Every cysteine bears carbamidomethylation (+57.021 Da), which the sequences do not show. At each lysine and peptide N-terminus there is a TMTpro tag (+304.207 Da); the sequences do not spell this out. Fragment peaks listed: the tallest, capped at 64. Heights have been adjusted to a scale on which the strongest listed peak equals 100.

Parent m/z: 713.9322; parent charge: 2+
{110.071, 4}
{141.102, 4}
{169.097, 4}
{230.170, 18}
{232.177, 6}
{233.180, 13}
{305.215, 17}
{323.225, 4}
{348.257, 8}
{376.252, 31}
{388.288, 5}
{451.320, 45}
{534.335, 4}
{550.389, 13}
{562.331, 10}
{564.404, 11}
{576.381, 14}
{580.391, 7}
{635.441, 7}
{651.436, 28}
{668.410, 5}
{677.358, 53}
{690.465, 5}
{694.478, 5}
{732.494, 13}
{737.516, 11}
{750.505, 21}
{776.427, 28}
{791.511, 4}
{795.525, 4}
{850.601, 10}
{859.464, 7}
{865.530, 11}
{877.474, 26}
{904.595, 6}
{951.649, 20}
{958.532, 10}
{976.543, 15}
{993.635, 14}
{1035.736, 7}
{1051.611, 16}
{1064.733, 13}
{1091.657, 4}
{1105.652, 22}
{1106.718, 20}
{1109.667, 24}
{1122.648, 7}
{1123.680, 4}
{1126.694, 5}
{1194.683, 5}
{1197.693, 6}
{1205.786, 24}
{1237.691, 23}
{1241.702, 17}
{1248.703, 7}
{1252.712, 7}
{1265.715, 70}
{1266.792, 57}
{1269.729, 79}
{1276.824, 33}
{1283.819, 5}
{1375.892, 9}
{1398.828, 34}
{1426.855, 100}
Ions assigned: y1 +K at 451.32; y2 +V at 550.39; y3 +T at 651.44; y4 +V at 750.51; y5 +D at 865.53; y6 +W at 1051.61; b1 +A at 376.25; b2 +W at 562.33; b3 +D at 677.36; b4 +V at 776.43; b5 +T at 877.47; b6 +V at 976.54; y4-18 at 732.49; b5-18 at 859.46; b6-18 at 958.53; a1 at 348.26; a2 at 534.34; precursor at 1426.86; cleaved tag at 305.22
Putative peptide: AWDVTVK 99%
Monoisotopic mass: 1425.8477 Da; Error: +1.5 ppm; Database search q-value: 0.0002; Protein: Glycogen phosphorylase, muscle form (Pygm, P09812); Protein positions: 365-371; Taxon: Rattus norvegicus

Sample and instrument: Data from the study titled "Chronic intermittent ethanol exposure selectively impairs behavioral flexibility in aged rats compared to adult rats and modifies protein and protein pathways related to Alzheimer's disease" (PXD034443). The sample was obtained from Rattus norvegicus. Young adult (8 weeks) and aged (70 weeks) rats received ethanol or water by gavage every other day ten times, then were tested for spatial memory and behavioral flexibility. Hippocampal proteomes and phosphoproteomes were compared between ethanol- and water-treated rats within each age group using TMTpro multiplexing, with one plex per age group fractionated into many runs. The protease used was trypsin. Measured on Q Exactive HF.